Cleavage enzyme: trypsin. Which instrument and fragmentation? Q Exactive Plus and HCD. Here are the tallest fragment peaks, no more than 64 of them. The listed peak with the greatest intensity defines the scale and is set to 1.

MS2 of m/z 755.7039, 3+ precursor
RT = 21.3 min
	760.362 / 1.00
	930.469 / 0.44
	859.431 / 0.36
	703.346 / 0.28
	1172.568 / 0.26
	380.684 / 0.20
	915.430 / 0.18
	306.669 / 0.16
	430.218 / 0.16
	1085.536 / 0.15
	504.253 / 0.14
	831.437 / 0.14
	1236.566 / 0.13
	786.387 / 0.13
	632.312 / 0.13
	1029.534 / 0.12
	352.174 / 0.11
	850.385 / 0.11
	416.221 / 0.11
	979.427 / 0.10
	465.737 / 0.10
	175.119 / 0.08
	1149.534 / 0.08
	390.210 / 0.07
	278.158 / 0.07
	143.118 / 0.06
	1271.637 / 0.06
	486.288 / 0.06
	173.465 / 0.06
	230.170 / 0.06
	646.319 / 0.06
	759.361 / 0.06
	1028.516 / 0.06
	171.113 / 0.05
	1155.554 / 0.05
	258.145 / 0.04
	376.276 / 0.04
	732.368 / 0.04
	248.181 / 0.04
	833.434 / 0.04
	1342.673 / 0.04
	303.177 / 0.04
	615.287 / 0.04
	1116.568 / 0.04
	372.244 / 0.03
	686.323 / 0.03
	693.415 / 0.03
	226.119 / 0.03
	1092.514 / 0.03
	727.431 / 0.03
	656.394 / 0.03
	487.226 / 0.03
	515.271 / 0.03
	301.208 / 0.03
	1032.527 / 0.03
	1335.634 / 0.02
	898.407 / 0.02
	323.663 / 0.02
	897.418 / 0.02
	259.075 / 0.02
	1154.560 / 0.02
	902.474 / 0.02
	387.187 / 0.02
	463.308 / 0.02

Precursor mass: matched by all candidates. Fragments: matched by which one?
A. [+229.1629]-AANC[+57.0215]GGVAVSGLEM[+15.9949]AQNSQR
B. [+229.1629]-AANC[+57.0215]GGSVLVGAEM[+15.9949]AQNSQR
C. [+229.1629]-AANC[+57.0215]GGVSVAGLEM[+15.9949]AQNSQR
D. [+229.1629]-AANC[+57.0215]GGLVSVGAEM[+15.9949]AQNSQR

A

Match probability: 99%
Annotated peaks: 175.119 y(1), 303.177 y(2), 390.210 y(3), 504.253 y(4), 632.312 y(5), 850.385 y(7), 979.427 y(8), 1092.514 y(9), 1149.534 y(10), 1236.566 y(11), 1335.634 y(12), 301.208 b(1), 372.244 b(2), 486.288 b(3), 646.319 b(4), 703.346 b(5), 760.362 b(6), 859.431 b(7), 930.469 b(8), 1029.534 b(9), 1116.568 b(10), 487.226 y(4)-NH3, 615.287 y(5)-NH3, 786.387 y(7)-CH4SO, 915.430 y(8)-CH4SO, 1028.516 y(9)-CH4SO, 1085.536 y(10)-CH4SO, 1172.568 y(11)-CH4SO, 1271.637 y(12)-CH4SO, 1342.673 y(13)-CH4SO, 732.368 a(6), 831.437 a(7), 902.474 a(8), 143.118 internal-VA-CO, 171.113 internal-VA, 258.145 internal-AVS, 387.187 internal-SGLE, 230.170 intact tag